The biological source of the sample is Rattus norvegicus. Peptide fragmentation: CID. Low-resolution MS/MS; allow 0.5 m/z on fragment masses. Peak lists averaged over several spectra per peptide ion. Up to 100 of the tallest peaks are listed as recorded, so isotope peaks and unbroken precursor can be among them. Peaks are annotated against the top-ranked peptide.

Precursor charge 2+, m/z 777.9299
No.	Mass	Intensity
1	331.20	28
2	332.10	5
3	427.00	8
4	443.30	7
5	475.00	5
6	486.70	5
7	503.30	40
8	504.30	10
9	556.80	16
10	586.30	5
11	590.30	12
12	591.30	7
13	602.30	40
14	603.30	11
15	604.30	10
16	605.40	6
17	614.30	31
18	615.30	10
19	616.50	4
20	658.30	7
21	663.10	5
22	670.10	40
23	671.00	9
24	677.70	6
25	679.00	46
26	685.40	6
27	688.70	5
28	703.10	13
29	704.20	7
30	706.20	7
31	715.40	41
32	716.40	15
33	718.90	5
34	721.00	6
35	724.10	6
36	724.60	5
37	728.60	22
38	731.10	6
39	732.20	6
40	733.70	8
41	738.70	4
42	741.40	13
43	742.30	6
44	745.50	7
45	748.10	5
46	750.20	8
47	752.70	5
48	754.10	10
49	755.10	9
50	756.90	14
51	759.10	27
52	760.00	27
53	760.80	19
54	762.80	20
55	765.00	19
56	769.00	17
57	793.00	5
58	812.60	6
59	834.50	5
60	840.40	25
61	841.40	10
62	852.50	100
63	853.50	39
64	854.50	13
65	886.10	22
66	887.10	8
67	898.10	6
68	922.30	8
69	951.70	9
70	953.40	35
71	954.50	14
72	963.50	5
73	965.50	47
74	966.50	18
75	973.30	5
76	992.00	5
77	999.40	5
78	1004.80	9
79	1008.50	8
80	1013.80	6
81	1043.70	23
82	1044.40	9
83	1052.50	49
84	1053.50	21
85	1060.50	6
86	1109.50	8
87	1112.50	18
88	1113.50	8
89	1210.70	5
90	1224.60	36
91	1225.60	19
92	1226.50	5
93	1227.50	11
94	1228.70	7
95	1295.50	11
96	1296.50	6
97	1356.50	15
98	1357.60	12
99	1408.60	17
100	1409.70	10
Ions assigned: y3+ +ALK = 331.20; y5+ +GD = 503.30; y6+ +V = 602.30; y7+ +L = 715.40; y8+ +H = 852.50; y8++ = 427.00; y9+ +I = 965.50; y10+ +F = 1112.50; y10++ = 556.80; y11+ +D = 1227.50; y11++ = 614.30; y12++ +E = 679.00; y13++ +V = 728.60; b4+ = 443.30; b5+ +F = 590.30; b7+ +IH = 840.40; b8+ +L = 953.40; b9+ +V = 1052.50; b10+ +G = 1109.50; b11+ +D = 1224.60; b12+ +A = 1295.50; b13+ +L = 1408.60; y8-H2O+ = 834.50; y11-NH3+ = 1210.70; b6-H2O+ = 685.40; p-H2O++ = 769.00; y5+ 13C = 504.30; y6+ 13C = 603.30; y7+ 13C = 716.40; b7+ 13C = 841.40; y8+ 13C = 853.50; b8+ 13C = 954.50; y9+ 13C = 966.50; b9+ 13C = 1053.50; y10+ 13C = 1113.50; b11+ 13C = 1225.60; y11+ 13C = 1228.70; b12+ 13C = 1296.50; b13+ 13C = 1409.70
Rank 1: VVEDFIHLVGDALK, confident
PTMs: none